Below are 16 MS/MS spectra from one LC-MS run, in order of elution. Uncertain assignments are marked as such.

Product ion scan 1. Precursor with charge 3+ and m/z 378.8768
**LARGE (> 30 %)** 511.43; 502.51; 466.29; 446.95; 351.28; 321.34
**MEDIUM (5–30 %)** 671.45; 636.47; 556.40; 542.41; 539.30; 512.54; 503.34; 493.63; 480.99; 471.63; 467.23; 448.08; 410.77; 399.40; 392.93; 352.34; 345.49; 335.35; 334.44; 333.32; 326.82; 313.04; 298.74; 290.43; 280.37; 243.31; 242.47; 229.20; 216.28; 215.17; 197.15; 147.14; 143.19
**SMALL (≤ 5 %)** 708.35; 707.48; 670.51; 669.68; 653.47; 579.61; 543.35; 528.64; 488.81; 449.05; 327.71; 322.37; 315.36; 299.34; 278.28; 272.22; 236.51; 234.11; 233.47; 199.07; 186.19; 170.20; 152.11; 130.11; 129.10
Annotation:
- 147.14: y1
- 351.28: y3
- 466.29: y4
- 290.43: y5++
- 636.47: y6
- 707.48: y7
- 446.95: y8++
- 511.43: y9++
- 243.31: b2
- 556.40: b5
- 392.93: b7++
- 345.49: y7-H2O++
- 502.51: y9-H2O++
- 215.17: a2
- 352.34: y3 isotope
- 467.23: y4 isotope
Leading candidate: LEK(cam)AGLDGFK, 75%; else another sequence or form, 25%
Precursor neutral mass: 1133.609 Da

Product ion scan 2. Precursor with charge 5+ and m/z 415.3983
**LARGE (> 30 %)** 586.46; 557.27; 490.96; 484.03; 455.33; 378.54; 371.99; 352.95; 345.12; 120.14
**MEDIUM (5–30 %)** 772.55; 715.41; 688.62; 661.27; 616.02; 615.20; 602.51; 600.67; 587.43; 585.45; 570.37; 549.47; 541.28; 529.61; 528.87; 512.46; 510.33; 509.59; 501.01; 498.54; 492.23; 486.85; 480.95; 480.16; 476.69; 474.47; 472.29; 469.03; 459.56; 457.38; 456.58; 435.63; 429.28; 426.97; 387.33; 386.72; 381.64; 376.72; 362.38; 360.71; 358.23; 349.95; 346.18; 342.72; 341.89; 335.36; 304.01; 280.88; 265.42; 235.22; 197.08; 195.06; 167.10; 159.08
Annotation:
- 335.36: y2
- 472.29: y3
- 715.41: y5
- 484.03: y7++
- 557.27: y8++
- 371.99: y8+++
- 615.20: y9++
- 688.62: y10++
- 570.37: b5
- 349.95: b6++
- 480.95: b8++
- 455.33: y6++ or y3-NH3
- 120.14: immonium F
- 159.08: immonium W
Leading candidate: LGRNEKFDFGH(cam)WGHC(cam)R, 50%; else LGRNEKFDFGHWGH(cam)C(cam)R, 20%; else another sequence or form, 30%
The peaks do not settle the modification site.
Precursor neutral mass: 2071.955 Da

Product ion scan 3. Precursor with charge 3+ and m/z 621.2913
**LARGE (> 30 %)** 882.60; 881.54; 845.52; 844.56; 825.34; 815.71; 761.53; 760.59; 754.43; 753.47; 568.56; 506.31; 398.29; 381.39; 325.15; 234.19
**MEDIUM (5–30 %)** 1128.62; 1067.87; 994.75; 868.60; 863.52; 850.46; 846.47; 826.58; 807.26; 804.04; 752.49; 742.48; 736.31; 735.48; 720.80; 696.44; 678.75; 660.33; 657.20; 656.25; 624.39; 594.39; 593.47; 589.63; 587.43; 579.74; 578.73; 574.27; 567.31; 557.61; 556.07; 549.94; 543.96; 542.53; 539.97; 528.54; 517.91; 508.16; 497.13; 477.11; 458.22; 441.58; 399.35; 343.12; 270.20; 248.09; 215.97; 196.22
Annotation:
- 234.19: y2
- 381.39: y3
- 567.31: y5
- 624.39: y6
- 753.47: y7
- 881.54: y8
- 441.58: y8++
- 994.75: y9
- 678.75: y12++
- 760.59: y13++
- 825.34: y14++
- 343.12: b3
- 506.31: b4
- 735.48: y7-H2O
- 863.52: y8-H2O
- 196.22: b2-H2O
- 754.43: y7 isotope
Leading candidate: (fo)-GKEYDSC(cam)IKEGSVFSK, 85%; else another sequence or form, 15%
Calculated monoisotopic mass: 1860.8564 Da
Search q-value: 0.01
Precursor neutral mass: 1860.852 Da

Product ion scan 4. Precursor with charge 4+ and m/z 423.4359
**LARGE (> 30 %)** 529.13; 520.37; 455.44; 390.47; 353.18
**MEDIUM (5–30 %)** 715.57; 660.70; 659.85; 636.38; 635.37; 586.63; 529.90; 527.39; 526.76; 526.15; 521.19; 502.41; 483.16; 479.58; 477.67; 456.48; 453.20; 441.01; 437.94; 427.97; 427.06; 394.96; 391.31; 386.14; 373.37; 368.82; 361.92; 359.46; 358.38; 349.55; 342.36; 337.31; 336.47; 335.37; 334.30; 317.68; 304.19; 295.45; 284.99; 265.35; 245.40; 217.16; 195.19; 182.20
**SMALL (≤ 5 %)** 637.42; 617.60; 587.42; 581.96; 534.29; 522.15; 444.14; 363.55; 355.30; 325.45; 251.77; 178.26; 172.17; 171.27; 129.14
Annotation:
- 335.37: y2
- 358.38: y5++
- 427.06: y6++
- 284.99: y6+++
- 455.44: y7++
- 304.19: y7+++
- 353.18: y8+++
- 659.85: y10++
- 483.16: y11+++
- 526.15: y12+++
- 373.37: b3
- 520.37: b4
- 635.37: b5
- 581.96: b9++
- 453.20: b11+++
- 355.30: b3-H2O
- 502.41: b4-H2O
- 217.16: a2
- 529.13: y8++ or y4
- 715.57: y5 or y11-NH3++
- 521.19: b4 isotope
- 636.38: b5 isotope
Leading candidate: N(deam)EKFDFGHWGHC(cam)R, 98%
Calculated monoisotopic mass: 1689.7107 Da
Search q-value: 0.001
Precursor neutral mass: 1689.714 Da

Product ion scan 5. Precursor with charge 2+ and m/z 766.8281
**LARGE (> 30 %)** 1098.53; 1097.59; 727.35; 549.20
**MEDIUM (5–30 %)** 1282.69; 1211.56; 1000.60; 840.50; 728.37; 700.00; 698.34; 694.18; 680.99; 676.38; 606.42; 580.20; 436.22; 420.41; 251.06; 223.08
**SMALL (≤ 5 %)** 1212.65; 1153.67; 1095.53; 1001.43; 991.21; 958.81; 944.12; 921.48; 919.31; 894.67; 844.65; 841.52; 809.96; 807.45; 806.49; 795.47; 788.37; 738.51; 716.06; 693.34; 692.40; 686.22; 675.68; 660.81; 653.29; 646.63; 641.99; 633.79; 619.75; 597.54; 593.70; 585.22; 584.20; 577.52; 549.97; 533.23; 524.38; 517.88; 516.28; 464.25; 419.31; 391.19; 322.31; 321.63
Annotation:
- 420.41: y3
- 580.20: y4
- 727.35: y5
- 840.50: y6
- 1000.60: y7
- 1097.59: y8
- 549.20: y8++
- 1211.56: y9
- 606.42: y9++
- 1282.69: y10
- 641.99: y10++
- 251.06: b2
- 322.31: b3
- 436.22: b4
- 533.23: b5
- 806.49: b7
- 419.31: b4-NH3
- 516.28: b5-NH3
- 676.38: b6-NH3
- 788.37: b7-H2O
- 1095.53: b9-H2O
- 223.08: a2
- 728.37: y5 isotope
- 807.45: b7 isotope
- 841.52: y6 isotope
- 1001.43: y7 isotope
- 1098.53: y8 isotope
- 1212.65: y9 isotope
Leading candidate: SYANPC(cam)IFC(cam)SE(cam)K, 60%; else SYANPC(cam)IFC(cam)SEK(cam), 15%; else another sequence or form, 25%
The peaks do not settle the modification site.
Precursor neutral mass: 1531.642 Da

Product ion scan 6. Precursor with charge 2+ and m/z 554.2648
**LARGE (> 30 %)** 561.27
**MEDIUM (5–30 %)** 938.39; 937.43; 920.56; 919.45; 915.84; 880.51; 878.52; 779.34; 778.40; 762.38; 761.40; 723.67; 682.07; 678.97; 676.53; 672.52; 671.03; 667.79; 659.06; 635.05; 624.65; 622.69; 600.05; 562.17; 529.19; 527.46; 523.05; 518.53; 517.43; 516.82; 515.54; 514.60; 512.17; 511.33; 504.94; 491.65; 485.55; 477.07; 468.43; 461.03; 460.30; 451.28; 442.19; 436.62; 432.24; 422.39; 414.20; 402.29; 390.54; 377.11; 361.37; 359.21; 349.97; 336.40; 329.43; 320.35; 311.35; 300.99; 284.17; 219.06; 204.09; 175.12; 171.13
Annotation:
- 175.12: y1
- 432.24: y3
- 561.27: y4
- 779.34: y5
- 880.51: y6
- 937.43: y7
- 171.13: b2
- 414.20: y3-H2O
- 919.45: y7-H2O
- 529.19: b5-H2O
- 562.17: y4 isotope
- 920.56: y7-H2O isotope
- 938.39: y7 isotope
Leading candidate: GLGTW(diox)EAWR, 90%
Calculated monoisotopic mass: 1106.5145 Da
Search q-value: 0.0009
Precursor neutral mass: 1106.515 Da

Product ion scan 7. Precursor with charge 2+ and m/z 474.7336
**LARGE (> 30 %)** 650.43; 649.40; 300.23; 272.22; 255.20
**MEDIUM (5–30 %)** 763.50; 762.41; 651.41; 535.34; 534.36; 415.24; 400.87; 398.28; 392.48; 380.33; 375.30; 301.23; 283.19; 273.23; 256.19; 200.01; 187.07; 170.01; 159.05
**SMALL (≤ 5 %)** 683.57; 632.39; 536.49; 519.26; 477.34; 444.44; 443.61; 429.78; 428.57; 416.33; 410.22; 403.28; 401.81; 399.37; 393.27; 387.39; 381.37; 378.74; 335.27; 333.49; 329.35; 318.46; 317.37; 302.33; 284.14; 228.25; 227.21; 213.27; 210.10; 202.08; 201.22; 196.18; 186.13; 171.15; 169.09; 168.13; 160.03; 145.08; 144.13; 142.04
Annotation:
- 317.37: y2
- 477.34: y3
- 534.36: y4
- 649.40: y5
- 762.41: y6
- 300.23: b2
- 415.24: b3
- 283.19: b2-NH3
- 272.22: a2
- 416.33: b3 isotope
- 535.34: y4 isotope
- 650.43: y5 isotope
Leading candidate: WLDGC(cam)K(cam)L, 70%; else another sequence or form, 30%
Precursor neutral mass: 947.453 Da

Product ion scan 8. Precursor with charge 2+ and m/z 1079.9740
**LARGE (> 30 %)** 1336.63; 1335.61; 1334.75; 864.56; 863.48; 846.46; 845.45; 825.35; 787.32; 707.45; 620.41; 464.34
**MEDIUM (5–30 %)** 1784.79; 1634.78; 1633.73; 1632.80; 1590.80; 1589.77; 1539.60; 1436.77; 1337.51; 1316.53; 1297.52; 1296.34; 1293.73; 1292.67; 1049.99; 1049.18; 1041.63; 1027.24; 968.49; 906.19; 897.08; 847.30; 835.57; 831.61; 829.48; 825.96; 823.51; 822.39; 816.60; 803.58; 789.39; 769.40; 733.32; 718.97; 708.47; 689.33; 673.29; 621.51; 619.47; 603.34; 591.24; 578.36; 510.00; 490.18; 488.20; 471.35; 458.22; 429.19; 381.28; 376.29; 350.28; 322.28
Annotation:
- 464.34: y3
- 620.41: y4
- 863.48: y6
- 825.35: y13++
- 350.28: b2
- 510.00: b3
- 1539.60: b12
- 376.29: y2-NH3
- 603.34: y4-NH3
- 845.45: y6-H2O
- 1335.61: y10-NH3
- 1436.77: y11-NH3
- 1632.80: y13-NH3
- 789.39: b6-H2O
- 322.28: a2
- 621.51: y4 isotope
- 846.46: y6-H2O isotope
- 864.56: y6 isotope
- 1336.63: y10-NH3 isotope
Leading candidate: YWC(cam)PVTPNYDQDRAW(diox)R, 40%; else another sequence or form, 60%
Precursor neutral mass: 2157.933 Da

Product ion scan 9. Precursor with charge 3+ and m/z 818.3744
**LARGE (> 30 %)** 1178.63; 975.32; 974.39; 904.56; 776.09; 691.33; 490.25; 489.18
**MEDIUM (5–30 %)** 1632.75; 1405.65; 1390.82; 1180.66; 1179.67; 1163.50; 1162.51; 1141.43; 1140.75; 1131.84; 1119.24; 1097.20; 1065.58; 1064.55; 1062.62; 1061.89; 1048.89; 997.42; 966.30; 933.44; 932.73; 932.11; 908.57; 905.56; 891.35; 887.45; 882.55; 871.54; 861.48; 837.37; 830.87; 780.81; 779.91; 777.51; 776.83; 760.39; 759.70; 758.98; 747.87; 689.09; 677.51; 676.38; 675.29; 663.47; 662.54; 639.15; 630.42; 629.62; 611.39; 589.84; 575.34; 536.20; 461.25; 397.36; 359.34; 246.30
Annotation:
- 246.30: y2
- 359.34: y3
- 575.34: y5
- 662.54: y6
- 904.56: y8
- 1064.55: y9
- 1178.63: y10
- 589.84: y10++
- 691.33: b6
- 1162.51: b10
- 997.42: b17++
- 629.62: b11-H2O++
- 760.39: a7
- 887.45: y8-NH3 or b15-H2O++
- 905.56: y8 isotope
- 1179.67: y10 isotope
Leading candidate: RGMGAW(diox)PSWTLNC(cam)QNSDTLAR, 45%; else RGM(diox)GAWPSWTLNC(cam)QNSDTLAR, 40%; else another sequence or form, 15%
The peaks do not settle the modification site.
Source protein: Lysozyme like 4 (LYZL4, A0A8D1GZ77)
Organism: Sus scrofa
Precursor neutral mass: 2452.101 Da

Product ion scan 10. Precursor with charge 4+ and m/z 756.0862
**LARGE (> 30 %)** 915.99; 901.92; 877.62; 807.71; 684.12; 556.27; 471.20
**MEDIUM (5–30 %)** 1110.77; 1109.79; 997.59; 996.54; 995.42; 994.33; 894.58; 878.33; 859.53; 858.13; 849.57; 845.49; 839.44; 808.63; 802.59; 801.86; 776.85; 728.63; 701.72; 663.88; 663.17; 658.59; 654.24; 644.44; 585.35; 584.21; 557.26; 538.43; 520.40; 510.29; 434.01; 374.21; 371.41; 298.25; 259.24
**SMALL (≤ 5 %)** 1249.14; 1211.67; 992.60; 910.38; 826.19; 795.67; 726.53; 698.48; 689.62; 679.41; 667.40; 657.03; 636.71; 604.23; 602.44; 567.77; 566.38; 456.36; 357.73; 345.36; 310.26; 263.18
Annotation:
- 849.57: y7
- 996.54: y8
- 684.12: y11++
- 776.85: y13++
- 901.92: y15++
- 644.44: y16+++
- 994.33: y17++
- 701.72: y18+++
- 807.71: y21+++
- 845.49: y22+++
- 915.99: y24+++
- 456.36: y4-NH3
- 374.21: b3-H2O
- 471.20: b4-H2O
- 584.21: b5-H2O or y5-H2O
- 997.59: y8 isotope
Leading candidate: EM(ox)DPIC(cam)GTNGKSYAN(deam)PC(cam)IFC(cam)SEKLGR, 70%; else EM(ox)DPIC(cam)GTN(deam)GKSYANPC(cam)IFC(cam)SEKLGR, 15%
The peaks do not settle the modification site.
Precursor neutral mass: 3020.316 Da

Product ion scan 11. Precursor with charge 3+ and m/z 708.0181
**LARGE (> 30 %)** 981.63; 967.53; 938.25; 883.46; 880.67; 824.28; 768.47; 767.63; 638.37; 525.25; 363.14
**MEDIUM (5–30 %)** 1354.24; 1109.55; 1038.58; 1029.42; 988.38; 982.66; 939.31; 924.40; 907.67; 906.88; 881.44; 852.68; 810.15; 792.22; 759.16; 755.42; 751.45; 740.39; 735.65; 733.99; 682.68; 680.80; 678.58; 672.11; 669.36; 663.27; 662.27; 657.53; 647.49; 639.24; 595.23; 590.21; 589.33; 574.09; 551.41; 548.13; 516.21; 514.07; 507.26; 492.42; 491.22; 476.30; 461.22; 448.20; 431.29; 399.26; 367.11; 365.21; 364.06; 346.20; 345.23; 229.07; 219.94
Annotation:
- 365.21: y3
- 525.25: y4
- 638.37: y5
- 751.45: y6
- 967.53: y8
- 767.63: y13++
- 824.28: y14++
- 880.67: y15++
- 938.25: y16++
- 981.63: y17++
- 363.14: b3
- 476.30: b4
- 589.33: b5
- 988.38: b17++
- 507.26: y4-H2O
- 345.23: b3-H2O
- 733.99: b13-H2O++
- 448.20: a4
- 639.24: y5 isotope
Leading candidate: C(cam)SDLLNPNLKDTIIC(cam)AM(ox)K, 98%
Calculated monoisotopic mass: 2121.0268 Da
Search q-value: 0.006
Precursor neutral mass: 2121.032 Da

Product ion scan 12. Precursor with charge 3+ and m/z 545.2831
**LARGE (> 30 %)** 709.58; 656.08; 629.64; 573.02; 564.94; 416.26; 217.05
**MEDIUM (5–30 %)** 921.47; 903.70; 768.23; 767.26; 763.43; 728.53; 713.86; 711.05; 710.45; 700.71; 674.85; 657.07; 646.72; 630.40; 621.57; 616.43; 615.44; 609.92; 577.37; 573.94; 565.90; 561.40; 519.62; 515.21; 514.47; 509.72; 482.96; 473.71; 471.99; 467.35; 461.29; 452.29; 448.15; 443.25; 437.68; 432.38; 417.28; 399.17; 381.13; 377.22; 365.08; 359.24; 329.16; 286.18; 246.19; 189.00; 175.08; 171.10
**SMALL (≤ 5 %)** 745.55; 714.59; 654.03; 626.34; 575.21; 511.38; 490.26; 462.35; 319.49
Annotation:
- 175.08: y1
- 416.26: y4
- 615.44: y6
- 728.53: y7
- 471.99: y9++
- 573.02: y10++
- 629.64: y11++
- 709.58: y12++
- 217.05: b2
- 377.22: b3
- 490.26: b4
- 609.92: b10++
- 399.17: y4-NH3
- 359.24: b3-H2O
- 189.00: a2 or b3++
- 417.28: y4 isotope
- 616.43: y6 isotope
Leading candidate: TDC(cam)IW(ox)TILAKPGSR, 75%; else another sequence or form, 25%
Precursor neutral mass: 1632.827 Da

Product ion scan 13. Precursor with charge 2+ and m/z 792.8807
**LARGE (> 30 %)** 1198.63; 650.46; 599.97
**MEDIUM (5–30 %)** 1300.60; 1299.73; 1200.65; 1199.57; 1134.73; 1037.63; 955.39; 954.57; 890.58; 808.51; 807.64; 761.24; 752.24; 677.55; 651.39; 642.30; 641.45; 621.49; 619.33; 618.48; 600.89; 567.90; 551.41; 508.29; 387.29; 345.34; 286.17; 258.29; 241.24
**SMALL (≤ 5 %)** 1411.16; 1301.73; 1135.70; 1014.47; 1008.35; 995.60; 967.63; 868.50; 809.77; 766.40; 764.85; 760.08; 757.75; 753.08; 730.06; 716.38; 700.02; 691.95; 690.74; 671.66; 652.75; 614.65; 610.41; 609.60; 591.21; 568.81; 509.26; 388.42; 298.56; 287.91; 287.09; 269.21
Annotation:
- 345.34: y3
- 508.29: y4
- 621.49: y5
- 807.64: y7
- 551.41: y9++
- 1198.63: y10
- 599.97: y10++
- 1299.73: y11
- 650.46: y11++
- 700.02: y12++
- 286.17: b2
- 387.29: b3
- 641.45: y11-H2O++
- 258.29: a2
- 388.42: b3 isotope
- 509.26: y4 isotope
- 1199.57: y10 isotope
- 1300.60: y11 isotope
Leading candidate: WVTPMM(diox)GELYGLR, 50%; else WVTPM(diox)MGELYGLR, 40%
The peaks do not settle the modification site.
Precursor neutral mass: 1583.747 Da

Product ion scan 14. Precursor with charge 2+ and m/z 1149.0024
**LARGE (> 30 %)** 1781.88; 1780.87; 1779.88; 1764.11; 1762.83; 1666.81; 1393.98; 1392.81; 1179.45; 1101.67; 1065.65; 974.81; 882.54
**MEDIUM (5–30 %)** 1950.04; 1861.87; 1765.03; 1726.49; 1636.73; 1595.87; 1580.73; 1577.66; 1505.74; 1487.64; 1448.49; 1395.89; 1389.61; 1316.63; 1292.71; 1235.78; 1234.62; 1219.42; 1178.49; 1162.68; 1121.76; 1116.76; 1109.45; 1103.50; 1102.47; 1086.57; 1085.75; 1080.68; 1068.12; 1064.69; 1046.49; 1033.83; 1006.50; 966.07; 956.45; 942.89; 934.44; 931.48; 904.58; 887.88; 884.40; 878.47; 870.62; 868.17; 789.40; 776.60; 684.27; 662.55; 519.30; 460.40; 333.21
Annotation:
- 460.40: y4
- 662.55: y6
- 776.60: y7
- 904.58: y8
- 1064.69: y9
- 1178.49: y10
- 1392.81: y12
- 1762.83: y15
- 333.21: b4
- 1006.50: b9
- 1393.98: b12
- 1046.49: y9-H2O
- 1101.67: b10-H2O
- 1102.47: b10-H2O isotope
Leading candidate: GM(ox)GAW(ox)PSWTLNC(cam)QNSDTLAR, 35%; else GM(ox)GAWPSW(ox)TLNC(cam)QNSDTLAR, 20%; else GM(ox)GAWP(ox)SWTLNC(cam)QNSDTLAR, 5%; else another sequence or form, 40%
The peaks do not settle the modification site.
Precursor neutral mass: 2295.990 Da

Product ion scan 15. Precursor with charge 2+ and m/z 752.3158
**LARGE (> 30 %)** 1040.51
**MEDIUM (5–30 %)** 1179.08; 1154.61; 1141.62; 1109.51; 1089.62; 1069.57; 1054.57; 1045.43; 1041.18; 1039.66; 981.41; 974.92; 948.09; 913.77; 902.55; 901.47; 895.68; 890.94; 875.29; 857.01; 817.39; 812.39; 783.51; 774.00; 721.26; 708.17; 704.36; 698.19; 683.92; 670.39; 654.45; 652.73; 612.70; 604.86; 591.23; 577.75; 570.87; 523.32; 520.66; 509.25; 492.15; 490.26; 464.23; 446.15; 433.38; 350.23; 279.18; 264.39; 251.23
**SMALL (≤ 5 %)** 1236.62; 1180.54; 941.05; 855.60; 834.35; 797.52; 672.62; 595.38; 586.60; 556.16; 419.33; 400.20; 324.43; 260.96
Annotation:
- 523.32: y4
- 670.39: y5
- 783.51: y6
- 1040.51: y8
- 1154.61: y9
- 577.75: y9++
- 279.18: b2
- 350.23: b3
- 464.23: b4
- 721.26: b6
- 834.35: b7
- 981.41: b8
- 1141.62: b9
- 446.15: b4-H2O
- 704.36: b6-NH3
- 817.39: b7-NH3
- 251.23: a2
Leading candidate: (fo)-SYANPC(cam)IFC(cam)SEK, 85%; else another sequence or form, 15%
Calculated monoisotopic mass: 1502.6170 Da
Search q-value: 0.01
Precursor neutral mass: 1502.617 Da

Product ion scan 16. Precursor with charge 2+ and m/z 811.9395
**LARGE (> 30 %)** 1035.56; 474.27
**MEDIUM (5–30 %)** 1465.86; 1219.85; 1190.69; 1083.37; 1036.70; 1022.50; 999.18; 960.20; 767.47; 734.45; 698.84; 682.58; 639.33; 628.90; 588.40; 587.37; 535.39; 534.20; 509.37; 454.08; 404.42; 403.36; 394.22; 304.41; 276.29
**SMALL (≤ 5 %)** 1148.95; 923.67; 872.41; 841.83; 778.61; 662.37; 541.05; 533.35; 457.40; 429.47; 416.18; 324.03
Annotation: -
Leading candidate: not identified
Precursor neutral mass: 1621.864 Da

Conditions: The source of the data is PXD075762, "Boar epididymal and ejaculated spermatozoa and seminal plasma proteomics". Sample: Sus scrofa domesticus. The study characterises the proteomes of boar epididymal spermatozoa, ejaculated spermatozoa and seminal plasma to identify seminal plasma proteins bound to ejaculated sperm. Pooled samples from several boars were separated by SDS-PAGE into 20 gel bands each, and each band was analysed by nanoLC-MS/MS, in technical triplicate for the sperm samples. Recorded for this sample: strain: Pietrain; material: ejaculated spermatozoa; health: mature fertile; fraction: gel band 18; extract: SDS extraction, SDS-PAGE in-gel tryptic digest. Proteins were digested with trypsin. MS2 spectra: CID, acquired on LTQ Orbitrap Velos. Fragment m/z values are accurate only to about 0.5.